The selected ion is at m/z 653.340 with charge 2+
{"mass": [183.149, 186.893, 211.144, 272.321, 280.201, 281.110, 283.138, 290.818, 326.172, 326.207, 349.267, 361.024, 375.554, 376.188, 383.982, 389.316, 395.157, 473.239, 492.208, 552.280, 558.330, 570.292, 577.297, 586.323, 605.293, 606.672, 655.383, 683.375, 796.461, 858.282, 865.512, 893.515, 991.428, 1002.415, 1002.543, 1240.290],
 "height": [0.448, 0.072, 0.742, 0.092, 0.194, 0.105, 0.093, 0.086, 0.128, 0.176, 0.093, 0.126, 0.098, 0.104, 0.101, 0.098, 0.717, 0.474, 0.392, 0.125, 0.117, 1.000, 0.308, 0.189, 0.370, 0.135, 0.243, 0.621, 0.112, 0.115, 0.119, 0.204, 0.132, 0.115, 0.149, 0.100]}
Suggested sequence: [-17.0265]-QDAPPLFDIPLP, probability 90%
Mods: cyclisation to pyroglutamate on the N-terminus; Elemental formula: C63H92N12O18; Calculated mass: 1304.6653 Da; Matched intensity: 65%; Cleavages seen: 4 of 11; From protein: Manganese-dependent ADP-ribose/CDP-alcohol diphosphatase (CT2092, Q8KAR4); Protein positions: 264-275; Species: Chlorobaculum tepidum; Neutral mass: 1304.665 Da
Peak labels:
y2-H2O 211.144
int(DIP) 326.172
y3 326.207
int(LFD) 376.188
b4 395.157
int(PLFD) 473.239
b5 492.208
int(PPLFD) 570.292
a6 577.297
int(PLFDI) 586.323
b6 605.293
y6-H2O 683.375
y7-H2O 796.461
y8-H2O 893.515

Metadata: Species of origin: Chlorobaculum tepidum TLS. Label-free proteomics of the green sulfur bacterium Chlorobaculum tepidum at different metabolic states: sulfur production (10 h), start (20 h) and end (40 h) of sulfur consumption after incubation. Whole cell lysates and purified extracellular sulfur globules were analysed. Sample details: material: whole cell lysate; time: 20 hours post incubation. Digested with trypsin. The fragments were produced by HCD.